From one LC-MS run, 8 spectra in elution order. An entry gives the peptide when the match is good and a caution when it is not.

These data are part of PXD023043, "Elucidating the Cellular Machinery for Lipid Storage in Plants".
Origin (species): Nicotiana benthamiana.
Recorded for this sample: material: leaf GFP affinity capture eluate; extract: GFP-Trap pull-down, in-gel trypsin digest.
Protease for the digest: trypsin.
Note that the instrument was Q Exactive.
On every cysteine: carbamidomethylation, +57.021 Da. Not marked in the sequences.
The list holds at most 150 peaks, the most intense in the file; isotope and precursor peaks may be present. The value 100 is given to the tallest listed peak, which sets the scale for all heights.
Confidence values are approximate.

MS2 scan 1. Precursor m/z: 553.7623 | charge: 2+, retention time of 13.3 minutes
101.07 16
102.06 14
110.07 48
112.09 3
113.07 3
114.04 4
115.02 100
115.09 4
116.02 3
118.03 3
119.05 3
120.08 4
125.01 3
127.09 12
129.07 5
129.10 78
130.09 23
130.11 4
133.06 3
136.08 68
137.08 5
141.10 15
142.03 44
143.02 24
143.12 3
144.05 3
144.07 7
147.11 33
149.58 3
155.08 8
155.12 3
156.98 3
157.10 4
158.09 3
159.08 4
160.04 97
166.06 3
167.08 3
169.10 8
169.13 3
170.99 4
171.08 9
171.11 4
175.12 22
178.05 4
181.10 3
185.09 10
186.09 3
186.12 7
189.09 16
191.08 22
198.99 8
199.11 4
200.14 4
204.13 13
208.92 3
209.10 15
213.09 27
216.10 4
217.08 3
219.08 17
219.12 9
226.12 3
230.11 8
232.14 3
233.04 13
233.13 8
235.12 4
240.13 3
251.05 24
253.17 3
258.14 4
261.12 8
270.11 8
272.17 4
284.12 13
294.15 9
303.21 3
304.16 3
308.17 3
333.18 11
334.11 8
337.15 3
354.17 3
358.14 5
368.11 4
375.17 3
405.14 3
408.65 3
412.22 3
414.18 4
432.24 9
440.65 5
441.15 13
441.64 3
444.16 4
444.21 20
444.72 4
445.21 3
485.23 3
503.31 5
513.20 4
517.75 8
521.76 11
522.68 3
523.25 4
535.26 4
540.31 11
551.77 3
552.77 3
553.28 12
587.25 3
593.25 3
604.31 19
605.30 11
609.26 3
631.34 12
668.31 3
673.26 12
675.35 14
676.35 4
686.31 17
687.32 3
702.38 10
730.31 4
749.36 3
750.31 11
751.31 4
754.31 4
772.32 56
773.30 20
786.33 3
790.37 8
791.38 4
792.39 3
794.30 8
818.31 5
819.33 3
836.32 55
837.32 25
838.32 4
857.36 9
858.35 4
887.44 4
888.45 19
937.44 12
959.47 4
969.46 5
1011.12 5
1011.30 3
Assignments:
Imm-Q 101.07
y1-H2O 129.10
y1-NH3 130.09
y1-H2O isotope 130.11
y1 147.11
b2-CH4SO 155.08
a2 191.08
b2 219.08
y2-H2O 258.14
b3-CH4SO 270.11
y3 333.18
b3 334.11
b4 405.14
y4 432.24
parent-CH4SO++ 521.76
y6 631.34
y7 702.38
y9 888.45
y10 959.47
Proposed sequence: M(+15.99)ADAAAQVGQ(+0.98)K (confidence 85%)
Modified residues: oxidation on M1 and deamidation on Q10; Elemental formula: C44H75N13O18S; Theoretical neutral mass: 1105.5074 Da; Neutral mass: 1105.510 Da

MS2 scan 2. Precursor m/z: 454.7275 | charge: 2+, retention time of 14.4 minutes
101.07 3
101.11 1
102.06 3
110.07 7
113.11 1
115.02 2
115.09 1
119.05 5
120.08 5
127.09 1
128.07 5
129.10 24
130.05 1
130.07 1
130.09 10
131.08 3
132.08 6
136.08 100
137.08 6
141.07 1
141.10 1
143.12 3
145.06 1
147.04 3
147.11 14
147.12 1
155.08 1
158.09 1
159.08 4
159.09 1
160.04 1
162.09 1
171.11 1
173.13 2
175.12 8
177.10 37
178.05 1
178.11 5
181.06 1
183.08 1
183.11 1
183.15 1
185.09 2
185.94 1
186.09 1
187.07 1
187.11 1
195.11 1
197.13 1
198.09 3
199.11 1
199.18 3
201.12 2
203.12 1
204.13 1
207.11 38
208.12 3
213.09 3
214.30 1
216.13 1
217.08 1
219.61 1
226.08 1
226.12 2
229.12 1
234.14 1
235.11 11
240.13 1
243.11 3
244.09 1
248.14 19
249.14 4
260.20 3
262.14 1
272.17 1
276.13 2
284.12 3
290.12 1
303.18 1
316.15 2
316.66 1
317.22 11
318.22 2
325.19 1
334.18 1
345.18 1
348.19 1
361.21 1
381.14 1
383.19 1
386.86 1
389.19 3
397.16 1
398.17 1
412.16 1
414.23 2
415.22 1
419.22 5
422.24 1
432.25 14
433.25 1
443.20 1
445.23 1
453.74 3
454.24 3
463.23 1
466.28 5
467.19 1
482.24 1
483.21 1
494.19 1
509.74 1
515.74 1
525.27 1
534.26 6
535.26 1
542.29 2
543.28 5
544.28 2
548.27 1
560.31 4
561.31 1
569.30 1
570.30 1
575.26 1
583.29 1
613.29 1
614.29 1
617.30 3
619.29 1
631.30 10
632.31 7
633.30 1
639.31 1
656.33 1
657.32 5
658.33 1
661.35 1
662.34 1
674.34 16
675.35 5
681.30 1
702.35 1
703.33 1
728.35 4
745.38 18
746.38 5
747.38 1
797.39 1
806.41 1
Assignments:
Imm-Q 101.07
Imm-K 101.11
y1-H2O 129.10
y1-NH3 130.09
Imm-Y 136.08
Imm-Y isotope 137.08
int(GL-CO) 143.12
y1 147.11
int(AN-CO) 158.09
int(GL) 171.11
int(AN) 186.09
a2 207.11
a2 isotope 208.12
b2 235.11
int(NQ) 243.11
int(QN(+0.98)) 244.09
y2 260.20
y3 317.22
y3 isotope 318.22
y4-H2O 414.23
y4-NH3 415.22
y4 432.25
y4 isotope 433.25
y5-NH3 543.28
y5-NH3 isotope 544.28
y5 560.31
y5 isotope 561.31
y6-NH3 657.32
y6-NH3 isotope 658.33
y6 674.34
y6 isotope 675.35
y7-NH3 728.35
y7 745.38
y7 isotope 746.38
y7 2nd isotope 747.38
Proposed sequence: YANQN(+0.98)GLK (confidence 99%)
Modified residues: deamidation on N5; Elemental formula: C39H61N11O14; Theoretical neutral mass: 907.4399 Da; Neutral mass: 907.440 Da

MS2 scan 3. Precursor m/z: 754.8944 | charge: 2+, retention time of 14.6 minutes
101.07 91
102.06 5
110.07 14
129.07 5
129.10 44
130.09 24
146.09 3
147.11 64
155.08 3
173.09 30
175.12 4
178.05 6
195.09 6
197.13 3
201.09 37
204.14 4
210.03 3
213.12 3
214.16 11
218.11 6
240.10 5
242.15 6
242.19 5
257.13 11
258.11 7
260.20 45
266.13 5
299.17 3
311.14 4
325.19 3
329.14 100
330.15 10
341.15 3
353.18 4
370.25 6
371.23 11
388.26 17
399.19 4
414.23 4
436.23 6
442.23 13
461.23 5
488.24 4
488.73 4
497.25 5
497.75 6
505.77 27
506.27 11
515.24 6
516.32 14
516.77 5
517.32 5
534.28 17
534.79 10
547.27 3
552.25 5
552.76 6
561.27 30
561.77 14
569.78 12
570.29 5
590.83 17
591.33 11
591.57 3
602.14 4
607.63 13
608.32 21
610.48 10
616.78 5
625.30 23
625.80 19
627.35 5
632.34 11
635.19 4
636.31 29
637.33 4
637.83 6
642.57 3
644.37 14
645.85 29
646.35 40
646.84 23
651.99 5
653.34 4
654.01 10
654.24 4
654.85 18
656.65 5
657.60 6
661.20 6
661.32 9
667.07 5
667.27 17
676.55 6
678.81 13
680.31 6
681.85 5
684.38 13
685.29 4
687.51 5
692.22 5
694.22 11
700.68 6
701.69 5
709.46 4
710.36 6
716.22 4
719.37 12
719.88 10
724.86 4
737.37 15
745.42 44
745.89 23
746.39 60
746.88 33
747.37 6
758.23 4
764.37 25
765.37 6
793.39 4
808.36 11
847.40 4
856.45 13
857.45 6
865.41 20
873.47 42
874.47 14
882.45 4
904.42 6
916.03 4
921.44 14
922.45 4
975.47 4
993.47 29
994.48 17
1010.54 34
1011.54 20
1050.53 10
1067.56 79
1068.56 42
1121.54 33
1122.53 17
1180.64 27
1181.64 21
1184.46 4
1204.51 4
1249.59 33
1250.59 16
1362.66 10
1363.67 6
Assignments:
Imm-Q 101.07
Imm-E 102.06
Imm-H 110.07
y1-H2O 129.10
y1-NH3 130.09
y1 147.11
a2 173.09
int(GH) 195.09
b2 201.09
int(QL-CO) 214.16
int(EQ-H2O) 240.10
int(QL) 242.15
y2-H2O 242.19
int(QQ) 257.13
int(EQ) 258.11
y2 260.20
int(HQ) 266.13
int(QLG) 299.17
b3-H2O 311.14
b3 329.14
b3 isotope 330.15
y3-H2O 370.25
y3-NH3 371.23
y3 388.26
a4 414.23
int(QLGH) 436.23
b4 442.23
b9-H2O++ 488.24
b9-NH3++ 488.73
b9++ 497.25
y8++ 505.77
y8++ isotope 506.27
y4 516.32
y4 isotope 517.32
y9++ 534.28
y9++ isotope 534.79
b10-NH3++ 552.76
b10++ 561.27
b10++ isotope 561.77
y10++ 590.83
y10++ isotope 591.33
a6 608.32
b11-NH3++ 616.78
b11++ 625.30
b11++ isotope 625.80
y5-NH3 627.35
b6 636.31
y5 644.37
y11-H2O++ 645.85
y11-NH3++ 646.35
y11-NH3++ isotope 646.84
y11++ 654.85
b12++ 681.85
y12-H2O++ 710.36
y12++ 719.37
y12++ isotope 719.88
y6 745.42
parent-H2O++ 745.89
parent-NH3++ 746.39
b7 764.37
b7 isotope 765.37
b8-H2O 847.40
y7-NH3 856.45
y7-NH3 isotope 857.45
b8 865.41
y7 873.47
y7 isotope 874.47
b9-H2O 975.47
b9 993.47
b9 isotope 994.48
y8 1010.54
y8 isotope 1011.54
y9-NH3 1050.53
y9 1067.56
y9 isotope 1068.56
b10 1121.54
y10 1180.64
y10 isotope 1181.64
b11 1249.59
b11 isotope 1250.59
b12 1362.66
b12 isotope 1363.67
Proposed sequence: AEQLGHQTQQQIK (confidence 75%)
Neutral mass: 1507.774 Da

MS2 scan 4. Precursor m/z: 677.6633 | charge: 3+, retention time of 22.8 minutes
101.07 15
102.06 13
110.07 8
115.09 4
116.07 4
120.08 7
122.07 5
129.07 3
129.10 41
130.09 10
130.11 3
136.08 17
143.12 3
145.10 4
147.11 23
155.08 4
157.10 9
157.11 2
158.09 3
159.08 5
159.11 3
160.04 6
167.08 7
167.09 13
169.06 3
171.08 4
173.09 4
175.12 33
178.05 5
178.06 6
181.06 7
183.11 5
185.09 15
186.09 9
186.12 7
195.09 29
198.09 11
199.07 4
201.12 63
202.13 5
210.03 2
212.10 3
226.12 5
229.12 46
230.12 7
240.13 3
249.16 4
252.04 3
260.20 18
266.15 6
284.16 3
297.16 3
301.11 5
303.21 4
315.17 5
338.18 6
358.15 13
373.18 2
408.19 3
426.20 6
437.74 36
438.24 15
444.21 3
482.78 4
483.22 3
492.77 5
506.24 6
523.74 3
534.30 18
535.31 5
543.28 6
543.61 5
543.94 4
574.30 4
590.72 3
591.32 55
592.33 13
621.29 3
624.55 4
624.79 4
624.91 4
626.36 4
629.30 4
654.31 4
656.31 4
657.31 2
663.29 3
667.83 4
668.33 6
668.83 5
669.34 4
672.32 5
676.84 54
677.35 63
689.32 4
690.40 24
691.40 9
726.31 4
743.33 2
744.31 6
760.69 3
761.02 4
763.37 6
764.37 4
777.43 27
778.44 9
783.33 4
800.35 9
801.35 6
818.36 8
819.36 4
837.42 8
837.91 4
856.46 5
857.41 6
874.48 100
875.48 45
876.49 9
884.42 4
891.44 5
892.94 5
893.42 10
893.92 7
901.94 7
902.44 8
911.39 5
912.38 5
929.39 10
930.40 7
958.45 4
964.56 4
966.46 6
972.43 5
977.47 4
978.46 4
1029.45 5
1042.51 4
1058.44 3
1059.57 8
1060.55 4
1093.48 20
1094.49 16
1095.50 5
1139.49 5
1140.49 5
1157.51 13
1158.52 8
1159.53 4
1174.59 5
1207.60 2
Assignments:
Imm-Q 101.07
Imm-E 102.06
int(VG-CO) 129.10
int(VG-CO) isotope 130.11
Imm-Y 136.08
int(GP) 155.08
int(VG) 157.10
y1-H2O 157.11
y1-NH3 158.09
int(PS-H2O) 167.08
y1 175.12
int(PS) 185.09
int(GQ) 186.09
int(GK) 186.12
a2 201.12
a2 isotope 202.13
int(QP) 226.12
b2 229.12
b2 isotope 230.12
int(PSV-H2O) 266.15
int(PSV) 284.16
int(EGK-H2O) 297.16
int(GQN(+0.98)) 301.11
int(EGK) 315.17
y2 338.18
y8++ 437.74
y8++ isotope 438.24
y9-H2O++ 492.77
y4 534.30
y4 isotope 535.31
b5 543.28
y5-NH3 574.30
y5 591.32
y5 isotope 592.33
b6-H2O 654.31
b6 672.32
y6 690.40
y6 isotope 691.40
y7 777.43
y16++ 837.42
y16++ isotope 837.91
y8-H2O 856.46
b8 857.41
y8 874.48
y8 isotope 875.48
y8 2nd isotope 876.49
y17-H2O++ 892.94
y17-NH3++ 893.42
y17-NH3++ isotope 893.92
y17++ 901.94
y17++ isotope 902.44
y18++ 966.46
b9 972.43
b10 1029.45
y10 1059.57
b11-H2O 1139.49
b11-H2O isotope 1140.49
b11 1157.51
b11 isotope 1158.52
b11 2nd isotope 1159.53
y11 1174.59
Proposed sequence: VEEGKEGQN(+0.98)GQPSVGPVYR (confidence 99%)
Modified residues: deamidation on N9; Elemental formula: C86H135N25O32; Theoretical neutral mass: 2029.9705 Da; Neutral mass: 2029.968 Da

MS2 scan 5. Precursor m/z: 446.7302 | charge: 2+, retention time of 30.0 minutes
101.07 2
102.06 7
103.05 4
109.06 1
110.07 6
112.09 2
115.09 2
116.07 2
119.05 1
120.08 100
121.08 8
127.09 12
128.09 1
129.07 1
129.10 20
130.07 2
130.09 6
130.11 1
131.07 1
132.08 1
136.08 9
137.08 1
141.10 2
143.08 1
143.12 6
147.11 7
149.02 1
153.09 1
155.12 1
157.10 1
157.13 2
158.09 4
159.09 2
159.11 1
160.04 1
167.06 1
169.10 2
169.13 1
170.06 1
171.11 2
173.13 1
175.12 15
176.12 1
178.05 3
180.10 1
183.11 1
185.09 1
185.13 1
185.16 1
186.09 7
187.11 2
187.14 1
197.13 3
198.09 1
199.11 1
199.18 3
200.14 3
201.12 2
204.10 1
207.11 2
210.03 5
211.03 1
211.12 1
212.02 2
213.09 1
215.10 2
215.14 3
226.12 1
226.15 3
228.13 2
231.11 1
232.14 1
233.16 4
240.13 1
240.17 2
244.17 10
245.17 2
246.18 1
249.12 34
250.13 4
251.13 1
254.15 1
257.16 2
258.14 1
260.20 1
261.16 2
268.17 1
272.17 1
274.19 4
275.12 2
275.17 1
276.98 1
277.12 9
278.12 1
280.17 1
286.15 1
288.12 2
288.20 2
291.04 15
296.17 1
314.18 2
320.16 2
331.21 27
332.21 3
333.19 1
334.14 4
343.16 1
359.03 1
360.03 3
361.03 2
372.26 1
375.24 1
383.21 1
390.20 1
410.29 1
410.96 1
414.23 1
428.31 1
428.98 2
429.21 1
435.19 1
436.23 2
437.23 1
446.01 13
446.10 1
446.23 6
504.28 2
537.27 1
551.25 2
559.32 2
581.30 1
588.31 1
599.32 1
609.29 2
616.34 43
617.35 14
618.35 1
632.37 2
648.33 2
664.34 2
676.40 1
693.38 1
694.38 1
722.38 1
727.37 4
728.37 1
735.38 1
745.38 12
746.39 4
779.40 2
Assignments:
Imm-R-NH3 112.09
Imm-F 120.08
Imm-F isotope 121.08
int(GV-CO) 129.10
int(GV-CO) isotope 130.11
int(GL-CO) 143.12
int(GV) 157.10
y1-NH3 158.09
int(GL) 171.11
y1 175.12
y1 isotope 176.12
a2 249.12
a2 isotope 250.13
y2-NH3 257.16
y2 274.19
b2 277.12
b2 isotope 278.12
y3-NH3 314.18
y3 331.21
y3 isotope 332.21
b3 334.14
int(GLDG) 343.16
y5 559.32
y6-NH3 599.32
y6 616.34
y6 isotope 617.35
y6 2nd isotope 618.35
y7-H2O 727.37
y7-H2O isotope 728.37
y7 745.38
y7 isotope 746.39
Proposed sequence: FQ(+0.98)GLDGVR (confidence 99%)
Modified residues: deamidation on Q2; Elemental formula: C39H61N11O13; Theoretical neutral mass: 891.4450 Da; Neutral mass: 891.446 Da

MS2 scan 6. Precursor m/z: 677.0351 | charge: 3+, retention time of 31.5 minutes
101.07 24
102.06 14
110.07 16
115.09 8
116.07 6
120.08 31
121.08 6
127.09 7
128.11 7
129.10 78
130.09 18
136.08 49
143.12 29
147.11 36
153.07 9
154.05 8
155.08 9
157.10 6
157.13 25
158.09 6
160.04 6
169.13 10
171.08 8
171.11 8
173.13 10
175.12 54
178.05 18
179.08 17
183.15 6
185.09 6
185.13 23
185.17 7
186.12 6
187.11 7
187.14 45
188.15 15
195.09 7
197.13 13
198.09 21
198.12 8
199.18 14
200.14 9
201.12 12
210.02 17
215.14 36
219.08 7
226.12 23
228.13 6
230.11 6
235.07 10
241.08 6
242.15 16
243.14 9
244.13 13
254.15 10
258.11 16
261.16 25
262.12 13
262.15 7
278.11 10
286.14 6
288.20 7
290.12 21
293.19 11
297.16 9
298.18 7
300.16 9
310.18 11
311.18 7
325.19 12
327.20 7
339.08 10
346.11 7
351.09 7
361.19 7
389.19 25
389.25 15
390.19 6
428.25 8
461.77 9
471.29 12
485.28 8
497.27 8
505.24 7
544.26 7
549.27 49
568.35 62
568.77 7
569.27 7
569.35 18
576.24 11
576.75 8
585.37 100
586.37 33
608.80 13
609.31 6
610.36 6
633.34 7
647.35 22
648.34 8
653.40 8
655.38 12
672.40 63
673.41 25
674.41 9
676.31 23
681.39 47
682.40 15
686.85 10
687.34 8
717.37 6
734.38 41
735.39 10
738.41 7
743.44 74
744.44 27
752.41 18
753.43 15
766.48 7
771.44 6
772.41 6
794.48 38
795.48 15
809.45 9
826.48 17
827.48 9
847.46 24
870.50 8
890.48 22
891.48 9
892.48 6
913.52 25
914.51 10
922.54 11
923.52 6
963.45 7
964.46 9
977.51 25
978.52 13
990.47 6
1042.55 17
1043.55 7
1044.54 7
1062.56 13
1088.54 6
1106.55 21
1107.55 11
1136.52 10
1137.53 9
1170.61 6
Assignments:
Imm-Q 101.07
Imm-E 102.06
a2 157.13
y1-NH3 158.09
y1 175.12
b2 185.13
y3-H2O++ 186.12
int(GPV) 254.15
y2 288.20
y5++ 293.19
int(PVT) 298.18
b3 300.16
y3 389.25
b4 428.25
b9++ 461.77
y4-NH3 471.29
y5-NH3 568.35
y5-NH3 isotope 569.35
y5 585.37
y5 isotope 586.37
y11-H2O++ 608.80
y11-H2O++ isotope 609.31
a7 653.40
y6-NH3 655.38
y6 672.40
y6 isotope 673.41
y6 2nd isotope 674.41
b7 681.39
b7 isotope 682.40
y7 743.44
y7 isotope 744.44
a8 766.48
y14++ 772.41
b8 794.48
b8 isotope 795.48
y8-CH4SO 826.48
y8-CH4SO isotope 827.48
y8 890.48
y8 isotope 891.48
y8 2nd isotope 892.48
b9 922.54
y9 977.51
y9 isotope 978.52
y10-CH4SO 1042.55
y10-H2O 1088.54
y10 1106.55
y10 isotope 1107.55
y11-CH4SO 1170.61
Proposed sequence: LADKGPVIQESM(+15.99)ASPVTLR with an M+1 precursor (confidence 99%)
Modified residues: oxidation on M12; Elemental formula: C87H150N24O29S; Theoretical neutral mass: 2027.0721 Da; Neutral mass: 2028.083 Da (M+1 peak)

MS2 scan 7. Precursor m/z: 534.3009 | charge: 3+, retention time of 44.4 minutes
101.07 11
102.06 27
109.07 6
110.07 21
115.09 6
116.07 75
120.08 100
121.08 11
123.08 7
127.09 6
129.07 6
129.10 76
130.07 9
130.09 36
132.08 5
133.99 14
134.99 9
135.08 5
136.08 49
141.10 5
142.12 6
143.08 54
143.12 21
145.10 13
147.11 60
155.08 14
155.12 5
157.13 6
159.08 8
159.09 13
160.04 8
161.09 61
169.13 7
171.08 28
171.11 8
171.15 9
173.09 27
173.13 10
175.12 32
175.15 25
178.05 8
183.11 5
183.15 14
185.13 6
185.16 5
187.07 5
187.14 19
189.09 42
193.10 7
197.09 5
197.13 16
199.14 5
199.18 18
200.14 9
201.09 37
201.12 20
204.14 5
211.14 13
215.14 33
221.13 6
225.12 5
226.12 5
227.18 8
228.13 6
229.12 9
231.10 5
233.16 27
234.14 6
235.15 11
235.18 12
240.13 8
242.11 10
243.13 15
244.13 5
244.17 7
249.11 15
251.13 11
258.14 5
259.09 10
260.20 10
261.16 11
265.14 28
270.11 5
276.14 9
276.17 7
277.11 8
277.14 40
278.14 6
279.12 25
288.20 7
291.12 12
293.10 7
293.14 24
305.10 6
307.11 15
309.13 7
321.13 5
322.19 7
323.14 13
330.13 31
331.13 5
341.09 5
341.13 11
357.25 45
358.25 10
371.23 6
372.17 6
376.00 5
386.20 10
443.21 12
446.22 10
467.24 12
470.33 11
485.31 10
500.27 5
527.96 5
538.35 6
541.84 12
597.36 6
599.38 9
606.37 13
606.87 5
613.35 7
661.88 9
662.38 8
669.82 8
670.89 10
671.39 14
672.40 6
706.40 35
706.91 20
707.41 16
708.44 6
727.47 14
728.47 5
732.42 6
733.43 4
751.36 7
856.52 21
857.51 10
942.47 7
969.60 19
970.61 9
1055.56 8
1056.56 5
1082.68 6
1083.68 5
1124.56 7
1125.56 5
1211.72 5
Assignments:
Imm-E 102.06
y1-H2O 129.10
y1-NH3 130.09
y1 147.11
a2 161.09
b2-H2O 171.08
b2 189.09
b3-H2O 242.11
y2 260.20
int(AEE) 330.13
int(AEE) isotope 331.13
y3 357.25
y3 isotope 358.25
int(LEK) 371.23
int(EEL) 372.17
int(AEEL) 443.21
y4 470.33
y8++ 485.31
int(LEKE) 500.27
parent-H2O+++ 527.96
y9++ 541.84
y10-H2O++ 597.36
y5 599.38
y10++ 606.37
y10++ isotope 606.87
y11-H2O++ 661.88
y12++ 706.40
y12++ isotope 706.91
y12++ 2nd isotope 707.41
y6 727.47
y6 isotope 728.47
y7 856.52
y8 969.60
y9 1082.68
y9 isotope 1083.68
y10 1211.72
Proposed sequence: STAEELLEKELPLK with an M+1 precursor (confidence 99%)
Modified residues: none; Elemental formula: C71H122N16O25; Theoretical neutral mass: 1598.8767 Da; Neutral mass: 1599.881 Da (M+1 peak)

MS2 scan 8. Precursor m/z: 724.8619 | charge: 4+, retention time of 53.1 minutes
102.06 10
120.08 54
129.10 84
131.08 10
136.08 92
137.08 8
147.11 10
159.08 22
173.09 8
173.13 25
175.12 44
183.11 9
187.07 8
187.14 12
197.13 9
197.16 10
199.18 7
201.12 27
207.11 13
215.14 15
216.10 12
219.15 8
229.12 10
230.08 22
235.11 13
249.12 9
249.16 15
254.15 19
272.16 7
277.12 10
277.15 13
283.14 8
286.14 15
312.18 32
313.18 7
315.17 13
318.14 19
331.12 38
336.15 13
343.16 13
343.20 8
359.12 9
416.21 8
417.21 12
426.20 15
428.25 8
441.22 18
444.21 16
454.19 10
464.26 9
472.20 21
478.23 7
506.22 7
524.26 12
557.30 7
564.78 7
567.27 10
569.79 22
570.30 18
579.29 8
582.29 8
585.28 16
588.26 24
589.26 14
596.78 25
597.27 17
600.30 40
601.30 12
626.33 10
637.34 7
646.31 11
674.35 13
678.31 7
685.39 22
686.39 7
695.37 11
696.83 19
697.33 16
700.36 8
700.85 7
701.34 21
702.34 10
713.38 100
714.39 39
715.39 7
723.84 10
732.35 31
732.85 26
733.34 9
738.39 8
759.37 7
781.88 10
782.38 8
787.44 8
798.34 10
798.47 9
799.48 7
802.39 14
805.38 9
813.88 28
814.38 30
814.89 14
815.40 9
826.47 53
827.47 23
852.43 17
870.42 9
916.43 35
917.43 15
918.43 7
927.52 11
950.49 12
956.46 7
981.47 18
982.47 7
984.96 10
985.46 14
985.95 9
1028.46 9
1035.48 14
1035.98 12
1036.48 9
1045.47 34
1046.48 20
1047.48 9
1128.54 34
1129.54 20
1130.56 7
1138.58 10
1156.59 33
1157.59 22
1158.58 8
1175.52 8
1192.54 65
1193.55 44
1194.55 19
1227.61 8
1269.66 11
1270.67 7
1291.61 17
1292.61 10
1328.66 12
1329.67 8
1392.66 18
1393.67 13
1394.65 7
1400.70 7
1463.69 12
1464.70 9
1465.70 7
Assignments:
Imm-E 102.06
Imm-F 120.08
int(TG-CO) 131.08
Imm-Y 136.08
Imm-Y isotope 137.08
int(TG) 159.08
int(AT) 173.09
int(TV-CO) 173.13
y1 175.12
int(TV-H2O) 183.11
int(GE) 187.07
int(LT-CO) 187.14
int(LT-H2O) 197.13
int(TV) 201.12
int(YA-CO) 207.11
int(LT) 215.14
int(NT) 216.10
int(DL) 229.12
int(GGD) 230.08
int(YA) 235.11
int(FE-CO) 249.12
int(LY-CO) 249.16
int(LTG-H2O) 254.15
int(LTG) 272.16
int(FE) 277.12
int(LY) 277.15
int(GDL) 286.14
y2 312.18
y2 isotope 313.18
int(YAT-H2O) 318.14
int(TGGD) 331.12
int(YAT) 336.15
int(GGDL) 343.16
int(GEGD) 359.12
b4 428.25
y3 441.22
b9++ 464.26
y4-CH4SO 524.26
y9-CH4SO++ 564.78
b12-H2O++ 569.79
b12-H2O++ isotope 570.30
b6-H2O 582.29
y4 588.26
y4 isotope 589.26
y9++ 596.78
y9++ isotope 597.27
b6 600.30
b6 isotope 601.30
b13-H2O++ 626.33
y5-CH4SO 637.34
y10++ 646.31
a7 685.39
a7 isotope 686.39
b7-H2O 695.37
y11++ 696.83
y11++ isotope 697.33
y5 701.34
y5 isotope 702.34
b7 713.38
b7 isotope 714.39
b7 2nd isotope 715.39
y12++ 732.35
y12++ isotope 732.85
y6-CH4SO 738.39
a8 798.47
a8 isotope 799.48
y6 802.39
y13++ 813.88
y13++ isotope 814.38
y13++ 2nd isotope 814.89
y13++ 3rd isotope 815.40
b8 826.47
b8 isotope 827.47
y7-CH4SO 852.43
y14++ 870.42
y7 916.43
y7 isotope 917.43
y7 2nd isotope 918.43
b9 927.52
y16++ 956.46
y8-CH4SO 981.47
y8-CH4SO isotope 982.47
y17++ 984.96
y17++ isotope 985.46
y17++ 2nd isotope 985.95
y8-NH3 1028.46
y18++ 1035.48
y18++ isotope 1035.98
y18++ 2nd isotope 1036.48
y8 1045.47
y8 isotope 1046.48
y8 2nd isotope 1047.48
y9-CH4SO 1128.54
y9-CH4SO isotope 1129.54
y9-CH4SO 2nd isotope 1130.56
b12-H2O 1138.58
b12 1156.59
b12 isotope 1157.59
b12 2nd isotope 1158.58
y9-NH3 1175.52
y9 1192.54
y9 isotope 1193.55
y9 2nd isotope 1194.55
y10-CH4SO 1227.61
b13 1269.66
b13 isotope 1270.67
y10 1291.61
y10 isotope 1292.61
y11-CH4SO 1328.66
y11-CH4SO isotope 1329.67
y11 1392.66
y11 isotope 1393.67
y12 1463.69
y12 isotope 1464.70
y12 2nd isotope 1465.70
Proposed sequence: KIGEGDLLTGGDLYATVFENTLM(+15.99)EHR with an M+1 precursor (confidence 99%)
Modified residues: oxidation on M23; Elemental formula: C126H199N33O43S; Theoretical neutral mass: 2894.4120 Da; Neutral mass: 2895.418 Da (M+1 peak)